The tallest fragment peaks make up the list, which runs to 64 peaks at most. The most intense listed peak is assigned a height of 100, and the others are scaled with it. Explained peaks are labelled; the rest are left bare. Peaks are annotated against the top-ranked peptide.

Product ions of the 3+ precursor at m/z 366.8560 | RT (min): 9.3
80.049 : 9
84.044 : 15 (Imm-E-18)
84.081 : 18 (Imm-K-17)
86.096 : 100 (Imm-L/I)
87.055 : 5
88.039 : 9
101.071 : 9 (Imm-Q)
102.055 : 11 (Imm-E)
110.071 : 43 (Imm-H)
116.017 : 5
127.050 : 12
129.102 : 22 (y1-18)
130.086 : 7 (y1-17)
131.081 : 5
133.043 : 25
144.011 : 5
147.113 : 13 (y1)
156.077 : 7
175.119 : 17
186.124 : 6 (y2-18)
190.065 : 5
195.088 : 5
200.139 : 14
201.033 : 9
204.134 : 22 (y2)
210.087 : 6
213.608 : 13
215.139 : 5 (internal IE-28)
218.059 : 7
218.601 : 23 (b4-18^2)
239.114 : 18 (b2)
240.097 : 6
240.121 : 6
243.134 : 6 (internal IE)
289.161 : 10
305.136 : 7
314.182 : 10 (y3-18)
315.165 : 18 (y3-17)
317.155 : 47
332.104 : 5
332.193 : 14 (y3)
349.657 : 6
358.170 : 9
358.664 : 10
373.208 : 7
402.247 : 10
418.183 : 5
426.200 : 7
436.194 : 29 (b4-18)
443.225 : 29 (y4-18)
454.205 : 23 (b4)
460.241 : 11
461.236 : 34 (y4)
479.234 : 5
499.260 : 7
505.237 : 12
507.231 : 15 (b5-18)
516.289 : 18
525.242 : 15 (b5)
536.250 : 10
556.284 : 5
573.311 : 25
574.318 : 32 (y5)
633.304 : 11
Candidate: HTQSAIEQGK
Conf.: 0.99
Next best: none
Precursor error: -0.3 ppm | Cleavages seen: 7 of 9 | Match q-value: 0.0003 | Neutral mass: 1097.546 Da | Order not fixed by the main ion series: H1-T2, Q3-S4

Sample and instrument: The sample: organism: Arabidopsis thaliana; strain: Columbia; material: leaf apoplastic fluid; genotype: wild type; extract: Lys-C/trypsin digest. Digestion: trypsin. Spectra were acquired by HCD fragmentation; the instrument was Q Exactive.